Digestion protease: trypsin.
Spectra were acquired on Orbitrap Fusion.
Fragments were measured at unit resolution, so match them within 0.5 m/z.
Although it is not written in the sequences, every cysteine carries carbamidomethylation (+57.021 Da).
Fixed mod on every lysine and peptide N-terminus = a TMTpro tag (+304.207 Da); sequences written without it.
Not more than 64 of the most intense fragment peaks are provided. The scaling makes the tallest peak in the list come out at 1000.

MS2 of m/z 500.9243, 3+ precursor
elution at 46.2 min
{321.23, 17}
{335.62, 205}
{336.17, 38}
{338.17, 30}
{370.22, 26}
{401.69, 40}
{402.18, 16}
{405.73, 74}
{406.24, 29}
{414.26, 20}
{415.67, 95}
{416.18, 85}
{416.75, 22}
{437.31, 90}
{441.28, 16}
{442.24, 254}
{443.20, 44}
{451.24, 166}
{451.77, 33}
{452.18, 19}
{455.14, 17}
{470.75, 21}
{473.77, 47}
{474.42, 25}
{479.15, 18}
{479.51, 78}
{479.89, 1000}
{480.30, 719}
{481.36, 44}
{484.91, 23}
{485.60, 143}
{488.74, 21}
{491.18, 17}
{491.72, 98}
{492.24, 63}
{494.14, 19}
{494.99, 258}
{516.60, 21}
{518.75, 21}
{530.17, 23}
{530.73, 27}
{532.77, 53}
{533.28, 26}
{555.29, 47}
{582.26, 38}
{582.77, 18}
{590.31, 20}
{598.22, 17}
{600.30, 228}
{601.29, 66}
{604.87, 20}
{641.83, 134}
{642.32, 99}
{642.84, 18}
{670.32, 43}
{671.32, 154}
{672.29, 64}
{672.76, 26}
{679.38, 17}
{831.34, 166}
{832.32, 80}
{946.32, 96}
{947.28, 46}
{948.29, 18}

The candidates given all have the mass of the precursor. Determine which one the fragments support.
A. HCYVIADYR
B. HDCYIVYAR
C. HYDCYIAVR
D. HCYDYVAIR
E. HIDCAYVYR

E, i.e. HIDCAYVYR. b and y ion matches: 4 for A, 2 for B, 3 for C, 2 for D and 18 for E.

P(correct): 99%
Peak assignments: b3²⁺ 335.62 | y2 338.17 | b4²⁺ 415.67 | y3 437.31 | b1 442.24 | b1 iso1 443.20 | b5²⁺ 451.24 | y7²⁺ 473.77 | precursor-H2O³⁺ 494.99 | y8²⁺ 530.17 | b6²⁺ 532.77 | b2 555.29 | y4 600.30 | y4 iso1 601.29 | a3 642.32 | b3 670.32 | y5 671.32 | y5 iso1 672.29 | y6 831.34 | y6 iso1 832.32 | y7 946.32 | y7 iso1 947.28